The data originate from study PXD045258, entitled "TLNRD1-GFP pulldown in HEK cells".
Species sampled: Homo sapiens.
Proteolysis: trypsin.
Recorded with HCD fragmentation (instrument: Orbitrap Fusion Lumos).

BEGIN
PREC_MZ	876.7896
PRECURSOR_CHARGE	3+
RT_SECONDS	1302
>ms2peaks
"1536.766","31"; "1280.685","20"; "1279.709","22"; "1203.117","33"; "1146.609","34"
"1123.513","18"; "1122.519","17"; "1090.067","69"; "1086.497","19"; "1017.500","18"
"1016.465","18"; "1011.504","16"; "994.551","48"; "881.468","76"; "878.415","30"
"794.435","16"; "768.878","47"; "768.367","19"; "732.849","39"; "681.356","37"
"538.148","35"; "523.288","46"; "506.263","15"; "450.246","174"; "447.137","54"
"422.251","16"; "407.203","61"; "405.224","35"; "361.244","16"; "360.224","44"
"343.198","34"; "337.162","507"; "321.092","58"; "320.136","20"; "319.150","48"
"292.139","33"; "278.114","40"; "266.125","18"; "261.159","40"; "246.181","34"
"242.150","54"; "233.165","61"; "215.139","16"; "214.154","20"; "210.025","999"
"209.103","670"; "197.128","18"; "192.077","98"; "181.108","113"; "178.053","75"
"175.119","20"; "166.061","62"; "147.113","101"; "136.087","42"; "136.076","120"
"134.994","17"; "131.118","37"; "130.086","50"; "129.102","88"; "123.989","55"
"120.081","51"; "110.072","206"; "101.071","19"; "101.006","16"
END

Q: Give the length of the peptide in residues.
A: It contains 24 residues.

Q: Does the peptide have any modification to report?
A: The answer is no.

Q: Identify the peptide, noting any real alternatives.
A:
- AHQLPGHLTQEHDAVLSLSAYNVK	confident, 99%

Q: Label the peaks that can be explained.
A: y1 = 147.113; y2 = 246.181; y3 = 360.224; y4 = 523.288; y6 = 681.356; y7 = 794.435; y8 = 881.468; y9 = 994.551; y12 = 1279.709; y20++ = 1090.067; y21++ = 1146.609; b2 = 209.103; b3 = 337.162; b4 = 450.246; b13++ = 732.849; b14++ = 768.367; y1-H2O = 129.102; y1-NH3 = 130.086; y3-NH3 = 343.198; y4-NH3 = 506.263; b3-H2O = 319.150; b3-NH3 = 320.136; a2 = 181.108; a4 = 422.251; LT-H2O internal = 197.128; QL-CO internal = 214.154; LT internal = 215.139; QL internal = 242.150; HQ internal = 266.125; YN internal = 278.114; PGH internal = 292.139; LPGH internal = 405.224; imm(Q) = 101.071; imm(H) = 110.072; imm(Y) = 136.076

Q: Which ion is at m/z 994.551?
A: The signal at m/z 994.551 is annotated y9: the last 9 residues (LSLSAYNVK), charge 1+.

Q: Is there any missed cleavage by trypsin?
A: The peptide contains none.

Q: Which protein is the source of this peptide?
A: Cerebral cavernous malformations 2 protein (CCM2, Q9BSQ5), residues 98 to 121.

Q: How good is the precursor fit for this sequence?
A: The error is +0.5 ppm relative to the theoretical m/z of 876.7891.